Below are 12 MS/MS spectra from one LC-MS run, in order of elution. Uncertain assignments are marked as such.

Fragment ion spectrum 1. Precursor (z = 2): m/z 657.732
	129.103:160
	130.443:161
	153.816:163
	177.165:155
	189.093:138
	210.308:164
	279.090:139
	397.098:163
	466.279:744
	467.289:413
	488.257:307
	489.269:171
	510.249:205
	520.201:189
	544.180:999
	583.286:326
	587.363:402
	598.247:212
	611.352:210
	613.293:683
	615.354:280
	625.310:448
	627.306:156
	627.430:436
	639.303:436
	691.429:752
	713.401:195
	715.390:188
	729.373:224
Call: unassigned

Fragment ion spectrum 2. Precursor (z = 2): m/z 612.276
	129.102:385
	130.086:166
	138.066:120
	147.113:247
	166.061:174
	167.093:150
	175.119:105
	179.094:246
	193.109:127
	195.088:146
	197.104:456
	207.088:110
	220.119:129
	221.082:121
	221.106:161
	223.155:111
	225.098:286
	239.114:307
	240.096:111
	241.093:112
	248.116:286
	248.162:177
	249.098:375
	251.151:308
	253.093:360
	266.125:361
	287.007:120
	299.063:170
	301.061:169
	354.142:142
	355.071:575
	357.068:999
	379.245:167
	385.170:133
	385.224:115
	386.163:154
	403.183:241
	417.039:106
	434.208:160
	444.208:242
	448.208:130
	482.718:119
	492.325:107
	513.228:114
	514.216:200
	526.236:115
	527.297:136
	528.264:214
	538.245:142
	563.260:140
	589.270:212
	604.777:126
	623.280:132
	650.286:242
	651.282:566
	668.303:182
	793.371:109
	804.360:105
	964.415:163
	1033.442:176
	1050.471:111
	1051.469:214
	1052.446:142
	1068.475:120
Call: none found

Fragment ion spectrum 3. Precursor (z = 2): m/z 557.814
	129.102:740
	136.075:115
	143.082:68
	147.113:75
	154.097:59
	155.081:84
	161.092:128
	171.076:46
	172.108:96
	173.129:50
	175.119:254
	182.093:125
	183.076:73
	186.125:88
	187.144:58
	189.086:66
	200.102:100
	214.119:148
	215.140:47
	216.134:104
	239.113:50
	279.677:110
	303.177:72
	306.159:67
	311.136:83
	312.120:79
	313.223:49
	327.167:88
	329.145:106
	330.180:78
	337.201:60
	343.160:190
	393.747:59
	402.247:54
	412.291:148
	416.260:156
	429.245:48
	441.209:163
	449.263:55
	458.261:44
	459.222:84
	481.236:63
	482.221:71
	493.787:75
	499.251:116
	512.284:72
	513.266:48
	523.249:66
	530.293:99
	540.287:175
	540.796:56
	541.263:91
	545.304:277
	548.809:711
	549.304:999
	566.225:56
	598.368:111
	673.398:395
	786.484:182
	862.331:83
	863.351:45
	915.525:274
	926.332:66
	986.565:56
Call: QAELQSAVLR
Confidence in the match: 0.70
Could also be: another sequence or form (confidence 0.30)
Fragment matches:
ion	m/z
y1	175.119
y6	673.398
y6++	337.201
y7	786.484
y7++	393.747
y8	915.525
y8++	458.261
y9	986.565
y9++	493.787
b2	200.102
b3	329.145
y8-H2O++	449.263
b2-H2O	182.093
b2-NH3	183.076
b3-H2O	311.136
b3-NH3	312.120
a2	172.108
p-H2O++	548.809
p-NH3++	549.304

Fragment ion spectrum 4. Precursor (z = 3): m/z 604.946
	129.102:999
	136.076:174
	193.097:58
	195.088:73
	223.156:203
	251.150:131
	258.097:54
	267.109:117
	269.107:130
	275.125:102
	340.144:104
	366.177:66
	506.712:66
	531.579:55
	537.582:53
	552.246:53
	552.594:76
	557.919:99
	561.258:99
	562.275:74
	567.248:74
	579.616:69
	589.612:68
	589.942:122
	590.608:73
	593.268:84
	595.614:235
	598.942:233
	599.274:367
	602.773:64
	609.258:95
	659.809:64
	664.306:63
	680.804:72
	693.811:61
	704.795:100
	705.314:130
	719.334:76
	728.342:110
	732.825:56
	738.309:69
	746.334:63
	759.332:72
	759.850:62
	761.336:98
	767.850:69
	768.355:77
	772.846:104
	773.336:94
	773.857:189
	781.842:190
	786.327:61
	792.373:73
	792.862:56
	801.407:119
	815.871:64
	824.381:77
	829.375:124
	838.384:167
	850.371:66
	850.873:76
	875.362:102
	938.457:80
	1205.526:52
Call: unassigned

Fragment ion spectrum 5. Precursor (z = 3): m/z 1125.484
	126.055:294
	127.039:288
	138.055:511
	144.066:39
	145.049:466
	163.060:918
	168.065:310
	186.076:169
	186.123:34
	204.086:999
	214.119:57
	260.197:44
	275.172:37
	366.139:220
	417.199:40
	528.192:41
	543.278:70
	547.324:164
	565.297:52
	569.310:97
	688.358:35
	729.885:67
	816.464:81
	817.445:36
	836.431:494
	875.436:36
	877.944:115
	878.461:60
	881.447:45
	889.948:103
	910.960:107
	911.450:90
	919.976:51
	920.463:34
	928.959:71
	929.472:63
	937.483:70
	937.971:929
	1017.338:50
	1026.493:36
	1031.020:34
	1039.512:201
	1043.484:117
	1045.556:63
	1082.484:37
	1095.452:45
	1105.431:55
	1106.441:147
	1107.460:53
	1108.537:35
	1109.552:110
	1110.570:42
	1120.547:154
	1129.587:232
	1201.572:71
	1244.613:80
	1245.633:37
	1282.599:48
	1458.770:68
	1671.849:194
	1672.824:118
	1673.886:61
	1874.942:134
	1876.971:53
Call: unassigned

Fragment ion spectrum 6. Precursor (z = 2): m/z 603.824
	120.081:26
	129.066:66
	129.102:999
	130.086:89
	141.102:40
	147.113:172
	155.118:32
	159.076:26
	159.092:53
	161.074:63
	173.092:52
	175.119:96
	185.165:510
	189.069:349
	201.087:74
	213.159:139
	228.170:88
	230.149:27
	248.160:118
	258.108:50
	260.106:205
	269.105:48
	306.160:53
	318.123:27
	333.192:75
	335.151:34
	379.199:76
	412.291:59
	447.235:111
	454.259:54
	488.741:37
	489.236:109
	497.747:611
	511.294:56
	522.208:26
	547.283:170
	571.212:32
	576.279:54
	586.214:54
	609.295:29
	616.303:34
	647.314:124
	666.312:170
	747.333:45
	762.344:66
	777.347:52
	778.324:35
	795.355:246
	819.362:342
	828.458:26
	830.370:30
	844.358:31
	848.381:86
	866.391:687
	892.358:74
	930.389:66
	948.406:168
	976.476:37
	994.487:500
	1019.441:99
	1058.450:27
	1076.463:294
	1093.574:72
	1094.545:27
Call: unknown
Some peaks fit a peptide that may have been co-isolated: MGAEGDAENWK [z=2] - y1 147.113, b2 189.069, b3 260.106, y2 333.192, y3 447.235, y4 576.279, y5 647.314, y6 762.344, y7 819.362, y8 948.406, y9 1019.441, y10 1076.463

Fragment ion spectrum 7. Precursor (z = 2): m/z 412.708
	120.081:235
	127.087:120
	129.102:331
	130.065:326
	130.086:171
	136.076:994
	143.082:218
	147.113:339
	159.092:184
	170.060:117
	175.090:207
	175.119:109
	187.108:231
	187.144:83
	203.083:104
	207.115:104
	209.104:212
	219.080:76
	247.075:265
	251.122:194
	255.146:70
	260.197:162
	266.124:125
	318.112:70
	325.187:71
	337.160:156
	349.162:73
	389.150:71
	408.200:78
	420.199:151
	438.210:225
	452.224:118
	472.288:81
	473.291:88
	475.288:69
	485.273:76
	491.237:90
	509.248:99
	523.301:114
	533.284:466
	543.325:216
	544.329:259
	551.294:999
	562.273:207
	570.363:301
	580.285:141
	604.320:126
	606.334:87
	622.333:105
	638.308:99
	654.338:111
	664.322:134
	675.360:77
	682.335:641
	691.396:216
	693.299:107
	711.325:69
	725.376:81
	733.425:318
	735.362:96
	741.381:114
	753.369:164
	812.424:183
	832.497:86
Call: none found

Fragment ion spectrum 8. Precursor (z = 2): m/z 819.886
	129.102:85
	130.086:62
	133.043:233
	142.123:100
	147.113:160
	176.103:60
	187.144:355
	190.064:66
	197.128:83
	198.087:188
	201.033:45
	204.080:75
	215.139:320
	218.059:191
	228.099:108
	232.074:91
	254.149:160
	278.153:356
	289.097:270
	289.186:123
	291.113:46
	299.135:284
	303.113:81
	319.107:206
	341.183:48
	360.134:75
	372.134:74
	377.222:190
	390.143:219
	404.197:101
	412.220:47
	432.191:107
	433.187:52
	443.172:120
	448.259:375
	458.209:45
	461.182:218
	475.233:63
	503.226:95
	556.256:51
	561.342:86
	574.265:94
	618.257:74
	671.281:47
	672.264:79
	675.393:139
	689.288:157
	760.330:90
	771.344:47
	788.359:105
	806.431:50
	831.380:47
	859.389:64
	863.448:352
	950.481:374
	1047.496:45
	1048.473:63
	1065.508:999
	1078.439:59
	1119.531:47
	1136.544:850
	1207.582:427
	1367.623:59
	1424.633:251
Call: no reliable match

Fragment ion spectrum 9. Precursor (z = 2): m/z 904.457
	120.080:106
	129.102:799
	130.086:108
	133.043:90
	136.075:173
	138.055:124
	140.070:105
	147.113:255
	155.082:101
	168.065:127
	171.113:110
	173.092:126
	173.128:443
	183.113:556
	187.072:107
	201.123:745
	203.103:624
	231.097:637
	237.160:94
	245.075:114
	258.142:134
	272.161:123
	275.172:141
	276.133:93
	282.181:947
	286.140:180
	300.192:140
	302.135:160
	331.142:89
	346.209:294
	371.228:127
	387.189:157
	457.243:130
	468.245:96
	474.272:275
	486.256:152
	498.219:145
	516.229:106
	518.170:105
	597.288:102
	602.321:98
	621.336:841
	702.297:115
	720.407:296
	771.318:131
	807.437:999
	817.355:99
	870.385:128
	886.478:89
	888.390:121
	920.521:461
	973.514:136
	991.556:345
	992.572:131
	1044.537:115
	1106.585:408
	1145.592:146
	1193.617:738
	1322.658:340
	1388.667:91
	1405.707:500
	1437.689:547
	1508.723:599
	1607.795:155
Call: unassigned

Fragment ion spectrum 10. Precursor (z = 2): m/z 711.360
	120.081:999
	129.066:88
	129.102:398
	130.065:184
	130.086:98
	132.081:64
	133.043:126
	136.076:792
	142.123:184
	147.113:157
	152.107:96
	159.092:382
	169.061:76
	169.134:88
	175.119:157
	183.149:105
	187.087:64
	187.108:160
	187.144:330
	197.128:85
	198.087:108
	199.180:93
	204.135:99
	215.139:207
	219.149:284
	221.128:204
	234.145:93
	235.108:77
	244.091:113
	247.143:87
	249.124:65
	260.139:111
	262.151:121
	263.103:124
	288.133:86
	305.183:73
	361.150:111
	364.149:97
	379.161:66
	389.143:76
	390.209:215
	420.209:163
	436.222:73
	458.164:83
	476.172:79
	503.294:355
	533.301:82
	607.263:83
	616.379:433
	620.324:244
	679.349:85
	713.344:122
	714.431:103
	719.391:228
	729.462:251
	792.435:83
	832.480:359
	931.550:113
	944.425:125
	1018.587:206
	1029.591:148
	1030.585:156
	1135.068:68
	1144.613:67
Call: unassigned

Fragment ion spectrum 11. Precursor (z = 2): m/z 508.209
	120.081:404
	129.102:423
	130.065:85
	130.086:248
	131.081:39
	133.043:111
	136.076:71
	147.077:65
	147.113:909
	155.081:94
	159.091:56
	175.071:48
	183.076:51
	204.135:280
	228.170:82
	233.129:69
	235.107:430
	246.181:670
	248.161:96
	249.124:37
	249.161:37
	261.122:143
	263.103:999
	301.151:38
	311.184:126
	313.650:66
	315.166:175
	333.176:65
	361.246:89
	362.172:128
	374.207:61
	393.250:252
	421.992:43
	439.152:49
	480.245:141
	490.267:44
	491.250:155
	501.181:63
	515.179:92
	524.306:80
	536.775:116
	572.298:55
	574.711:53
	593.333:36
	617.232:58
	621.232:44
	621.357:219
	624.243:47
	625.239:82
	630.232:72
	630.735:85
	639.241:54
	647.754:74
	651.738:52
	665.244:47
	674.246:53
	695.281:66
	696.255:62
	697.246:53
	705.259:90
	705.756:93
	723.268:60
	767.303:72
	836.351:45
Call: none found

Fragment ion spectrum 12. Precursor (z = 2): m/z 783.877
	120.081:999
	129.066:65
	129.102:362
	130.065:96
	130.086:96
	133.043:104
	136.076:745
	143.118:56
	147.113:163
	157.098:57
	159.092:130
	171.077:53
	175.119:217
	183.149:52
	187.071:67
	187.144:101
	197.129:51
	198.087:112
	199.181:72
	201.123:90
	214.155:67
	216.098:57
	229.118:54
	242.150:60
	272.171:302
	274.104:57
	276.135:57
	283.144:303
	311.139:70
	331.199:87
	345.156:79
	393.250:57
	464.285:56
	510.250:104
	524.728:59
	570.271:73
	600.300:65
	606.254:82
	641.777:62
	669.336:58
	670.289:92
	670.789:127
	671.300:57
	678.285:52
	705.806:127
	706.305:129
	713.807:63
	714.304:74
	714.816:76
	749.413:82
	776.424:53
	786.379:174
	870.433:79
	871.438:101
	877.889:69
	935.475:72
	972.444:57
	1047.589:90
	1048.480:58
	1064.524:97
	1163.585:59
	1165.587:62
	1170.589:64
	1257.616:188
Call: unassigned

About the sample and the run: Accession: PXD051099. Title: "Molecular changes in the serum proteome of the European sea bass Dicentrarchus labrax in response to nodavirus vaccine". organism=Dicentrarchus labrax. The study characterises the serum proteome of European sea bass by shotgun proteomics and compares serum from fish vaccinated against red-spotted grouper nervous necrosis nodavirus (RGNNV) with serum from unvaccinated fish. Experimental condition: material: blood serum. The sample was digested using trypsin. The instrument was Orbitrap Exploris 480.